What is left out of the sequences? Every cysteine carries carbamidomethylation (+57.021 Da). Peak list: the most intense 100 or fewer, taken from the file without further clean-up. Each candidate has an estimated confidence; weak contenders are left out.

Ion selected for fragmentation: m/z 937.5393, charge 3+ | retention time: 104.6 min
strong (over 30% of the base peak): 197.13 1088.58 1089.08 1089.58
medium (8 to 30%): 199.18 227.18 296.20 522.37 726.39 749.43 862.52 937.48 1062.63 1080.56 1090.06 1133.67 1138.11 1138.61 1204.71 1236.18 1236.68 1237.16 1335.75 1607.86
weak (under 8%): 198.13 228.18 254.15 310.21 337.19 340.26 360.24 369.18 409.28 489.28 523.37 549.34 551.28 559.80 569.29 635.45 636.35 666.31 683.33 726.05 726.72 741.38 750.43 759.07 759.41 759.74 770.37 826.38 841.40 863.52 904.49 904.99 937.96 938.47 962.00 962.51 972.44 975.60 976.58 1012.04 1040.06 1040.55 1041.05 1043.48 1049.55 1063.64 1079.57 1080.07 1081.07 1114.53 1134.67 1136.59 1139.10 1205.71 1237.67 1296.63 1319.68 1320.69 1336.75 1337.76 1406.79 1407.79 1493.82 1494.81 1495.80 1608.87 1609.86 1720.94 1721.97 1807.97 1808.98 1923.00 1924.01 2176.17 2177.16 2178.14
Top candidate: LLIPVVPGVDSLNSAMAASILLFEGKR
Chance of being right: 99%
Other candidates: none close
Modified residues: none
Molecular formula: C128H216N32O36S
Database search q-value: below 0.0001
Neutral mass: 2809.596 Da
Residues whose order the peaks leave open: P4-V5, G8-V9, G25-R27
Fragment annotation:
197.13	int. PV
198.13	int. PV M+1
199.18	a2
227.18	b2
228.18	b2 M+1
254.15	int. VPG
296.20	int. PVV
310.21	int. IPV
340.26	b3
360.24	y3
369.18	int. PGVD
409.28	int. IPVV
489.28	y4
549.34	int. PVVPGV
569.29	int. PGVDSL
635.45	b6
636.35	y5
749.43	y6
750.43	y6 M+1
862.52	y7
863.52	y7 M+1
904.49	y17++
904.99	y17++ M+1
962.00	y18++
962.51	y18++ M+1
975.60	y8
1040.06	y20++
1062.63	y9
1063.64	y9 M+1
1079.57	y21-H2O++
1080.07	y21-NH3++
1080.56	y21-NH3++ M+1
1081.07	y21-NH3++ M+2
1088.58	y21++
1089.08	y21++ M+1
1089.58	y21++ M+2
1133.67	y10
1134.67	y10 M+1
1138.11	y22++
1138.61	y22++ M+1
1204.71	y11
1205.71	y11 M+1
1236.18	y24++
1236.68	y24++ M+1
1335.75	y12
1336.75	y12 M+1
1406.79	y13
1407.79	y13 M+1
1493.82	y14
1607.86	y15
1608.87	y15 M+1
1720.94	y16
1807.97	y17
1808.98	y17 M+1
1923.00	y18
1924.01	y18 M+1
2176.17	y21
2177.16	y21 M+1

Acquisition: Species: Homo sapiens. Sample conditions: material: anti-Flag immunoprecipitate from whole-cell lysate; extract: Flag affinity pull-down, SDS-PAGE gel bands. The protease used was trypsin. These are HCD spectra acquired on Q Exactive HF.